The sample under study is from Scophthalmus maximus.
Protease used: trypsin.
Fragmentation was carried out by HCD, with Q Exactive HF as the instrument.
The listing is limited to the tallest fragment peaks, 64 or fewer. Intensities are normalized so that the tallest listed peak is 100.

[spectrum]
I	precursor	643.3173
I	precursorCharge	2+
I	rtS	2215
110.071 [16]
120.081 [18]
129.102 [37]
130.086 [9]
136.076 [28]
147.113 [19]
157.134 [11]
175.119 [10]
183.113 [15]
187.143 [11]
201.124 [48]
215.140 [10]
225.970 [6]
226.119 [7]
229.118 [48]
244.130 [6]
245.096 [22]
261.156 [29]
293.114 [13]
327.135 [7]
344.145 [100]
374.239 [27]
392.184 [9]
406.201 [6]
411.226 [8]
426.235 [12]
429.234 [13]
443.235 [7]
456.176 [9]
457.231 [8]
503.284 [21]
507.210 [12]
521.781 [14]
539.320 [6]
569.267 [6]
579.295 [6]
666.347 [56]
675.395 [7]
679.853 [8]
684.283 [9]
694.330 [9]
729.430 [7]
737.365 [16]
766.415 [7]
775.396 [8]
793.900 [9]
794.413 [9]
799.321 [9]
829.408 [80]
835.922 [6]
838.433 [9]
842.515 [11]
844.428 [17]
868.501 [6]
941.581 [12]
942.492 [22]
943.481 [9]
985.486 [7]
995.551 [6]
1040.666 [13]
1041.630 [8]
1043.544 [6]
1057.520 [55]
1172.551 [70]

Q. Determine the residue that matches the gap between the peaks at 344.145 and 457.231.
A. The residue mass of leucine or isoleucine (L/I) is 113.084, which matches the gap of 113.086.

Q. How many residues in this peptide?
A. 10 residues in total.

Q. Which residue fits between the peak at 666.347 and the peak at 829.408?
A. The gap comes to 163.061. The residue that fits is tyrosine (Y), residue mass 163.063.

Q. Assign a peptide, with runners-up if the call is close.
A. IDDLYYELNK 99%

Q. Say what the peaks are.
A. 129.102 (y(1)-H2O), 130.086 (y(1)-NH3), 136.076 (imm. Y), 147.113 (y(1)), 201.124 (a(2)), 229.118 (b(2)), 244.130 (y(2)-NH3), 261.156 (y(2)), 293.114 (int YE), 327.135 (int YY), 344.145 (b(3)), 374.239 (y(3)), 392.184 (int DLY), 406.201 (y(6)-H2O++), 429.234 (a(4)), 456.176 (int YYE), 457.231 (b(4)), 503.284 (y(4)), 507.210 (int DDLY), 666.347 (y(5)), 829.408 (y(6)), 942.492 (y(7)), 1057.520 (y(8)), 1172.551 (y(9))

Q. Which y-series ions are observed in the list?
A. y1, y2, y3, y4, y5, y6, y7, y8 and y9.

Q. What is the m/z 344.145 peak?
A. Ion b(3) is the peak at m/z 344.145: the first 3 residues (IDD), charge 1+.